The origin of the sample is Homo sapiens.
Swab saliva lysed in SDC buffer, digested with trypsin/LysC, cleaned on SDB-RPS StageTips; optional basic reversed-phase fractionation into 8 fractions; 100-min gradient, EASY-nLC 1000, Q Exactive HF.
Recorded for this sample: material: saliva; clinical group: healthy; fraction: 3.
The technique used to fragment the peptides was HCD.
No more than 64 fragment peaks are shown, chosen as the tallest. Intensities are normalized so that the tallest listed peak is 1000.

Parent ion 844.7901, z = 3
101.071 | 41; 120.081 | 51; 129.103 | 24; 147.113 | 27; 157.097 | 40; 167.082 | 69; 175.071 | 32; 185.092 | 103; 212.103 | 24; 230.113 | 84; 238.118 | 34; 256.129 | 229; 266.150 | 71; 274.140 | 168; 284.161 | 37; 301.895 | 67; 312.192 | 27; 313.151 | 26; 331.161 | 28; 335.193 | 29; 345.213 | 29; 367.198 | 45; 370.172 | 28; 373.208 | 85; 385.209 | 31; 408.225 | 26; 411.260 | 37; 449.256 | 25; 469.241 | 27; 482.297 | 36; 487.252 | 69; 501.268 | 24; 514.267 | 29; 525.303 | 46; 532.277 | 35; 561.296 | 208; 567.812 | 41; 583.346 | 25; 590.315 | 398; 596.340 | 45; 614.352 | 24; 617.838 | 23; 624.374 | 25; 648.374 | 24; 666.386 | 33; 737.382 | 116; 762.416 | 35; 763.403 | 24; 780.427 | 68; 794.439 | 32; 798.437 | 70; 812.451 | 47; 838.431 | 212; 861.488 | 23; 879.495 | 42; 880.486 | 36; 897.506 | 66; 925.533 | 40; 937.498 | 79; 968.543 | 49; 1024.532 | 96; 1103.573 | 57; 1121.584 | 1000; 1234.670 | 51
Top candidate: SSVVNPTLVATTQIPSVTFPSASTK
Match probability: 99%
Modified residues: none
Calculated mass: 2531.3483 Da
Precursor error: +0.1 ppm
Cleavages seen: 16 of 24
From protein: Mucin-7 (MUC7, Q8TAX7)
Residues: 98-122
Precursor neutral mass: 2531.348 Da
Residues whose order the peaks leave open: P6-L8, T11-Q13, P20-A22, S23-T24
Ion assignments:
1121.584,y11
590.315,y6
256.129,b3-H2O
838.431,y8
561.296,y11^2
274.140,b3
737.382,y7
185.092,internal-PS
1024.532,y10
373.208,b4
230.113,internal-TQ
937.498,y9
266.150,internal-PSV-H2O
798.437,b8
487.252,b5
167.082,internal-PS-H2O
780.427,b8-H2O
897.506,b9
1103.573,y11-H2O
120.081,imm F
1234.670,y12
968.543,b10
879.495,b9-H2O
101.071,imm Q
157.097,internal-PS-CO
411.260,internal-PTLV
284.161,internal-PSV
880.486,b9-NH3
482.297,internal-PTLVA
532.277,internal-PSVTF
175.071,b2
385.209,internal-PSVT
335.193,y3
345.213,a4
331.161,internal-TTQ
312.192,internal-PTL
469.241,b5-H2O
147.113,y1
313.151,internal-NPT
583.346,internal-PTLVAT
212.103,internal-NP
129.103,y1-H2O
617.838,y12^2